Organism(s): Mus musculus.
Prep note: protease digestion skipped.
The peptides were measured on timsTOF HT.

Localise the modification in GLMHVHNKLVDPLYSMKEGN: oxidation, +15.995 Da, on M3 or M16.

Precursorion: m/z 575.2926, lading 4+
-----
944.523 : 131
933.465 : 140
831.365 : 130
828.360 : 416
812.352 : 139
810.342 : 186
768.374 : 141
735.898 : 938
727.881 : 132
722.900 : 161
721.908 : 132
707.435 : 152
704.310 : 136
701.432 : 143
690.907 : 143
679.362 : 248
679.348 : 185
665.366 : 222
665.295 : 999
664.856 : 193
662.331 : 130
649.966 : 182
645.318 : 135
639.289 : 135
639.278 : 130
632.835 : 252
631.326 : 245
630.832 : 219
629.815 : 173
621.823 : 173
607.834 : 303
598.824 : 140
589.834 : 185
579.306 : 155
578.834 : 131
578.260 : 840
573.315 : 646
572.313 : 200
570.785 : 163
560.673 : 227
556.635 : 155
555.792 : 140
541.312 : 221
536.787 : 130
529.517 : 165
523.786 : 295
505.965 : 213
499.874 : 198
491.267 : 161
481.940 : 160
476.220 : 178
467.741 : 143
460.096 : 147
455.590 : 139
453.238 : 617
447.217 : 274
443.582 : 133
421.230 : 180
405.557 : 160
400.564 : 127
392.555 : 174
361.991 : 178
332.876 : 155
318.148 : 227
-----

The peptide is GLM[Oxidation]HVHNKLVDPLYSMKEGN; the site is M3. It is M3, and not M16, that fits y5 at 578.260, y6 at 665.295 and b13^2 at 735.898.

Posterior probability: 0.98
Matched peaks: y4 at 447.22 | y5 at 578.26 | y6 at 665.30 | y7 at 828.36 | b3 at 318.15 | b8 at 933.47 | b9^2 at 523.79 | b10^2 at 573.32 | b11^2 at 630.83 | b12^2 at 679.36 | b12^3 at 453.24 | b13^2 at 735.90 | y7-H2O at 810.34 | b11-H2O^2 at 621.82 | precursor-H2O^4 at 570.79 | internal SMKE at 476.22